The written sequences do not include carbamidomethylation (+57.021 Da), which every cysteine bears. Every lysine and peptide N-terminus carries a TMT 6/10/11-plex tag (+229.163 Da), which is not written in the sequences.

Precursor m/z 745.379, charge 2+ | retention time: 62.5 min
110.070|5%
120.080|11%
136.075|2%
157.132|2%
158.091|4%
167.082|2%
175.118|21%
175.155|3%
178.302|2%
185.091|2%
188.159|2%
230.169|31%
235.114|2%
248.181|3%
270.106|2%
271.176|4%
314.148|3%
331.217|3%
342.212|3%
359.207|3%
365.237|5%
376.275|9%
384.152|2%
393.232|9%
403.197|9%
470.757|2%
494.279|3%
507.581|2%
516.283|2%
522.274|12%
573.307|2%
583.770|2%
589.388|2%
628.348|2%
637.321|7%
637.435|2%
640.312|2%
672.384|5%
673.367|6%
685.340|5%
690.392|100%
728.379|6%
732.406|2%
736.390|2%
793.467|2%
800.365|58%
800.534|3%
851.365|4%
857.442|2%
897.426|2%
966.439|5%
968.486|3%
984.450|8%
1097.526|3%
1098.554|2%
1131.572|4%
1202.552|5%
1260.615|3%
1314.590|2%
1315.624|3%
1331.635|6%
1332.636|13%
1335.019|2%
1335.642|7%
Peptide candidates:
- YEYDPSFAIR, 99%
Chemical formula: C67[13C]4H101N14[15N]O20 | Explained intensity: 73% | Backbone bonds with an ion: 8 of 9 | Stretches of unproven order: F7-A8
Matched peaks: {"y1+": 175.118, "y6+": 690.392, "y8+": 968.486, "y9+": 1097.526, "b1+": 393.232, "b2+": 522.274, "b3+": 685.340, "b4+": 800.365, "b5+": 897.426, "b6+": 984.450, "b8+": 1202.552, "b9+": 1315.624, "y1-NH3+": 158.091, "y2-NH3+": 271.176, "y3-NH3+": 342.212, "y6-H2O+": 672.384, "y6-NH3+": 673.367, "b6-H2O+": 966.439, "a1+": 365.237, "a2+": 494.279, "internal PS-H2O": 167.082, "internal PS": 185.091, "internal PSFA": 403.197, "internal PSFAI": 516.283, "imm. F": 120.080, "imm. Y": 136.075, "cleaved tag": 230.169}

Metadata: Species listed for the study: Homo sapiens and Mus musculus. The sample: method: TMT isobaric labelling, high pH reversed-phase fractionation, nanoLC-MS/MS DDA; fraction: fraction 10. The proteins underwent trypsin digestion. Fragmented by HCD.